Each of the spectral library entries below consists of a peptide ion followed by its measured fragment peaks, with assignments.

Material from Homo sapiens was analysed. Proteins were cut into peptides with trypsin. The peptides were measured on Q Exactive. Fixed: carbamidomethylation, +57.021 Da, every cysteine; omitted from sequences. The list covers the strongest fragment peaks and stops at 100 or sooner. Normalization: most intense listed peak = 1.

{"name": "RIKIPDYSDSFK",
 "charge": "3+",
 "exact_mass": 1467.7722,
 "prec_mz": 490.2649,
 "ms2": [[130.086, 0.58, "y1-17"], [136.076, 1.00, "Imm-Y"], [143.118, 0.05], [147.113, 0.67, "y1"], [157.109, 0.04], [157.133, 0.28], [158.092, 0.09], [159.092, 0.10], [173.128, 0.20], [175.086, 0.05], [175.119, 0.84], [185.165, 0.28], [187.144, 0.10], [199.180, 0.09], [201.123, 0.26], [213.087, 0.48, "PD internal"], [225.171, 0.11], [244.166, 0.11], [287.220, 0.04], [294.181, 0.05, "y2"], [381.213, 0.20, "y3"], [384.242, 0.16], [398.286, 0.68, "b3"], [483.376, 0.56, "a4"], [511.371, 0.30, "b4"], [583.271, 0.18, "y5"], [670.424, 0.53], [746.337, 0.27, "y6"], [767.479, 0.37], [861.362, 0.31, "y7"], [958.412, 0.12, "y8"]]}
Posterior probability: 0.99